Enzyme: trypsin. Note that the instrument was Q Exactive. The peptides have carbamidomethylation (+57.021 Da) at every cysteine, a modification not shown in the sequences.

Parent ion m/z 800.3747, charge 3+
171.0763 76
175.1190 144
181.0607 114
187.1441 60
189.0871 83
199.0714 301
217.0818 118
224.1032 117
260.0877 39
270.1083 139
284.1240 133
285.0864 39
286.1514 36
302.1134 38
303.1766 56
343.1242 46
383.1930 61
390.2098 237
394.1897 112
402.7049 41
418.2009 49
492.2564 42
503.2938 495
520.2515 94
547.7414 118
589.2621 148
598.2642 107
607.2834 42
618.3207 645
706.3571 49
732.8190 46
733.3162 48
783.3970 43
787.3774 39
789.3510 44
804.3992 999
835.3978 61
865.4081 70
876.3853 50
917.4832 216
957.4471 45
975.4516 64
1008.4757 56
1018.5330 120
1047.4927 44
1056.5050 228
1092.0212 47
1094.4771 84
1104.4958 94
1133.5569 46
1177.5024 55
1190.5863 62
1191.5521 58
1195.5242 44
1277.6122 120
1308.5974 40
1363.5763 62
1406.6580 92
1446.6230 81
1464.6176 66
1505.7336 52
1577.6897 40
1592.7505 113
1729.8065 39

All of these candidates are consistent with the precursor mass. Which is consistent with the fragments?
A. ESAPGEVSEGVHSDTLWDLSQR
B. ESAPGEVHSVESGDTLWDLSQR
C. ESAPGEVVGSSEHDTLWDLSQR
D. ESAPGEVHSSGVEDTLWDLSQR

Best fit: B

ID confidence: 99%
Identified fragments: 175.1190 (y1), 189.0871 (a2), 199.0714 (b2-H2O), 217.0818 (b2), 260.0877 (int(SGD)), 270.1083 (b3-H2O), 284.1240 (int(PGE)), 286.1514 (y2-NH3), 302.1134 (int(WD)), 303.1766 (y2), 383.1930 (int(PGEV)), 390.2098 (y3), 394.1897 (y6-NH3²⁺), 402.7049 (y6²⁺), 503.2938 (y4), 520.2515 (int(PGEVH)), 607.2834 (int(PGEVHS)), 618.3207 (y5), 732.8190 (b15-H2O²⁺), 733.3162 (b15-H2O²⁺ M+1), 787.3774 (y6-NH3), 789.3510 (b8-H2O), 804.3992 (y6), 865.4081 (y15²⁺), 876.3853 (b9-H2O), 917.4832 (y7), 975.4516 (b10-H2O), 1018.5330 (y8), 1047.4927 (y19-H2O²⁺), 1056.5050 (y19²⁺), 1092.0212 (y20²⁺), 1104.4958 (b11-H2O), 1133.5569 (y9), 1190.5863 (y10), 1277.6122 (y11), 1363.5763 (b14-H2O), 1406.6580 (y12), 1464.6176 (b15-H2O), 1505.7336 (y13), 1592.7505 (y14), 1729.8065 (y15)